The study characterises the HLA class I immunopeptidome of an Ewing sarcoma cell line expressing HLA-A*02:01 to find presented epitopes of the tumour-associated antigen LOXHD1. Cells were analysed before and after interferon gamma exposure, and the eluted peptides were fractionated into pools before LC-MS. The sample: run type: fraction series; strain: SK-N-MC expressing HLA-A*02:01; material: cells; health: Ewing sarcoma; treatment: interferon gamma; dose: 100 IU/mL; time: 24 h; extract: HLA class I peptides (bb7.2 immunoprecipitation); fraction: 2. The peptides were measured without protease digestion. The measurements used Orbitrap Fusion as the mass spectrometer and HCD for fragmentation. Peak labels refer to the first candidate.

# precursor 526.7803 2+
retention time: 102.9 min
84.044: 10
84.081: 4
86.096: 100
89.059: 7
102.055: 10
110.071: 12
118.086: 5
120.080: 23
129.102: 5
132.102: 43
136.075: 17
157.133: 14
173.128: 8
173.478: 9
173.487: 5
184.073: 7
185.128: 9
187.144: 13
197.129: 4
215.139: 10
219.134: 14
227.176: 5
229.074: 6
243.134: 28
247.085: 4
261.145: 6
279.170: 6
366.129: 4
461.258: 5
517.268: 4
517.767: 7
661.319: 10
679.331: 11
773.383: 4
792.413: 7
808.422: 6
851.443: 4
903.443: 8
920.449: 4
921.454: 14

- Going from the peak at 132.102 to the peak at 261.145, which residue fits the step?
  The residue matching the gap of 129.043 is glutamate (E), residue mass 129.043.

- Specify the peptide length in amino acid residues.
  Length: 9 residues.

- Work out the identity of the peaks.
  84.044 Imm-E-18, 86.096 Imm-L/I, 102.055 Imm-E, 132.102 y1, 136.075 Imm-Y, 187.144 a2, 197.129 b2-18, 215.139 b2, 243.134 y2-18, 261.145 y2, 366.129 internal SDY, 661.319 b6-18, 679.331 b6, 792.413 b7, 903.443 b8-18, 921.454 b8

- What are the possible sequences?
  TLSDYVLEL
Posterior probability: 0.98

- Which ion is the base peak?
  m/z: 86.096 | Ion: Imm-L/I | Description: the immonium ion of leucine or isoleucine

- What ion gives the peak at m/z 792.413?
  That's b7 at m/z 792.413, in other words the first 7 residues (TLSDYVL), charge 1+.

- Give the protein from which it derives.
  THO complex subunit 5 (THOC5, Q13769), residues 429 to 437.

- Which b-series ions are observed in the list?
  b2, b6, b7 and b8.